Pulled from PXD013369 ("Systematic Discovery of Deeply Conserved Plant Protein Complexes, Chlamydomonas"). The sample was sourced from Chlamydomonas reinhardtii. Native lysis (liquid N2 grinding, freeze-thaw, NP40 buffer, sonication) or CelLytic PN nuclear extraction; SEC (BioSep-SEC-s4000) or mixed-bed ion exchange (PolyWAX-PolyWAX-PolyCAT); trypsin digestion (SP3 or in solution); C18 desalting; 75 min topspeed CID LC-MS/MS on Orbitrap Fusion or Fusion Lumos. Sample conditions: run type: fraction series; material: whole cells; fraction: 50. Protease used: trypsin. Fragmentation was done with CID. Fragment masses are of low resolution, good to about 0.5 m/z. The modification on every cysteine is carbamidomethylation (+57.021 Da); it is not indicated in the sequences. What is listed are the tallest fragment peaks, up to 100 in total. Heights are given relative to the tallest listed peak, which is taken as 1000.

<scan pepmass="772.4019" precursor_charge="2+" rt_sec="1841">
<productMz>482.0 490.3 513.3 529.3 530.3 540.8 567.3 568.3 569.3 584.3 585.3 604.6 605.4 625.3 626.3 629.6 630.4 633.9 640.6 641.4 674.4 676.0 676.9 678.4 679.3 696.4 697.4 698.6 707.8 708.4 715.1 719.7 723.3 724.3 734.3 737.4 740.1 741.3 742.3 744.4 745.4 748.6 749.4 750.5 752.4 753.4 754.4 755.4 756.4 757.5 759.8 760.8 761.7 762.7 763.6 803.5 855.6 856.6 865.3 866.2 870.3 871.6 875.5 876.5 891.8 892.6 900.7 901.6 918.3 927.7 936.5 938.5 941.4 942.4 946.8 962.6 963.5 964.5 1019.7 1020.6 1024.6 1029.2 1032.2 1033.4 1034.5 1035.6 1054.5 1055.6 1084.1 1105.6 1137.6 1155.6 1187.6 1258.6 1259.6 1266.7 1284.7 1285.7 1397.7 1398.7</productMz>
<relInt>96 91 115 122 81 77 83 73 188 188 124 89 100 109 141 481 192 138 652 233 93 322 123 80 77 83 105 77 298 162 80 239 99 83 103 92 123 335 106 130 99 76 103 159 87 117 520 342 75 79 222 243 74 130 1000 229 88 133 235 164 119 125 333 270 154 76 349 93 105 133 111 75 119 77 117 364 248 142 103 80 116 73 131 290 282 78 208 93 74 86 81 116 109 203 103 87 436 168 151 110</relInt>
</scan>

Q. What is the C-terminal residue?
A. Lysine, written K.

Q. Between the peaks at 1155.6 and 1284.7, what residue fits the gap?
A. Measured gap 129.1 versus residue mass 129.0: a match to glutamate (E).

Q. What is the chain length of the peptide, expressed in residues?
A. Peptide length = 14 residues.

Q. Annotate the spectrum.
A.
490.3,y4
674.4,y6 +AL
803.5,y7 +E
918.3,y8 +D
1187.6,y11 +PAT
1258.6,y12 +A
626.3,b6
741.3,b7 +D
870.3,b8 +E
941.4,b9 +A
1054.5,b10 +L
1155.6,b11 +T
1284.7,b12 +E
1397.7,b13 +L
723.3,b7-H2O
1137.6,b11-H2O
1266.7,b12-H2O
763.6,p-H2O^2
742.3,b7+i
942.4,b9+i
1055.6,b10+i
1259.6,y12+i
1285.7,b12+i
1398.7,b13+i

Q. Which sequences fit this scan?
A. ERAPATDEALTELK (near certain, 99%)

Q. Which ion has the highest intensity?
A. mz=763.6; ion=p-H2O^2; description=the whole peptide after loss of water

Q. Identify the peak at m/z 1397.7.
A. m/z 1397.7 is identified as b13, representing the first 13 residues (ERAPATDEALTEL), charge 1+.

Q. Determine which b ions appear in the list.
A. b6, b7, b8, b9, b10, b11, b12 and b13.